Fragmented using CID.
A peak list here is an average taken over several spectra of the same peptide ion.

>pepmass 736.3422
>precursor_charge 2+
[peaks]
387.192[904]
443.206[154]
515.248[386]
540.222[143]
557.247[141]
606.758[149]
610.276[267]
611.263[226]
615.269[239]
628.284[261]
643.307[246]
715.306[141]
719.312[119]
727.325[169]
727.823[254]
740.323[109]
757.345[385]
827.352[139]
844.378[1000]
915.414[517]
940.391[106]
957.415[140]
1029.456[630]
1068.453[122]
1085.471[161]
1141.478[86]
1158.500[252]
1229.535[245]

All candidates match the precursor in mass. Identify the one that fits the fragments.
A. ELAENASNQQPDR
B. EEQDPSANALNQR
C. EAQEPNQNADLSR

Option A.

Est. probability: 0.99
Fragment ions:
387.192: y3
515.248: y4
643.307: y5
757.345: y6
844.378: y7
915.414: y8
1029.456: y9
1158.500: y10
1229.535: y11
615.269: y11 2+
443.206: b4
557.247: b5
628.284: b6
715.306: b7
957.415: b9
1085.471: b10
740.323: y6-NH3
827.352: y7-NH3
1141.478: y10-NH3
606.758: y11-NH3 2+
540.222: b5-NH3
610.276: b6-H2O
611.263: b6-NH3
940.391: b9-NH3
1068.453: b10-NH3
727.325: parent-H2O 2+
727.823: parent-NH3 2+